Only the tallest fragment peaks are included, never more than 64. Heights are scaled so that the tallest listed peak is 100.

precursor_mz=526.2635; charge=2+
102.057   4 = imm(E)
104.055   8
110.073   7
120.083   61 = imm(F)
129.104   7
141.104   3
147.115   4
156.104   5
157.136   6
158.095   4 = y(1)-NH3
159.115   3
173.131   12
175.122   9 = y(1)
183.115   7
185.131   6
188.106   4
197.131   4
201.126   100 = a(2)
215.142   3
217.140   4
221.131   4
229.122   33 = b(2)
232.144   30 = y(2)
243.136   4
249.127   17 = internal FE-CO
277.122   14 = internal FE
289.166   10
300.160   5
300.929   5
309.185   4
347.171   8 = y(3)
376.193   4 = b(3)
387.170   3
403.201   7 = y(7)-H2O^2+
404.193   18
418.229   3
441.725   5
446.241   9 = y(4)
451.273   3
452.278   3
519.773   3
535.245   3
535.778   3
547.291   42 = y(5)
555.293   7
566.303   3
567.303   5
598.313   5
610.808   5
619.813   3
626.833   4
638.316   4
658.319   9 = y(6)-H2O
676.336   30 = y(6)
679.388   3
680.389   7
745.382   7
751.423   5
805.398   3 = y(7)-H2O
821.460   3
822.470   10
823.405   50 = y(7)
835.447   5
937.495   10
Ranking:
* DIFETVDGR (prob. 0.99)
PTMs: none
Molecular formula: C45H70N12O17
Bond coverage: 7 of 8
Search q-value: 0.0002
Protein match: Ribonuclease J (rnjA, A0A1D2KE14)
Observed mass: 1050.512 Da

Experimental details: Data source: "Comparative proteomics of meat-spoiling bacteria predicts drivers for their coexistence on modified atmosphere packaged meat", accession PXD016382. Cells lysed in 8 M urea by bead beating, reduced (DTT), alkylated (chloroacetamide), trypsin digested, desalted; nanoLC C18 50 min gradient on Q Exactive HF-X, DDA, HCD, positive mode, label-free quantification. Sample details: material: bacterial cells; medium: meat simulation medium; time: exponential growth phase. Proteins were cut into peptides with trypsin. MS instrument: Q Exactive HF-X | fragmentation: HCD.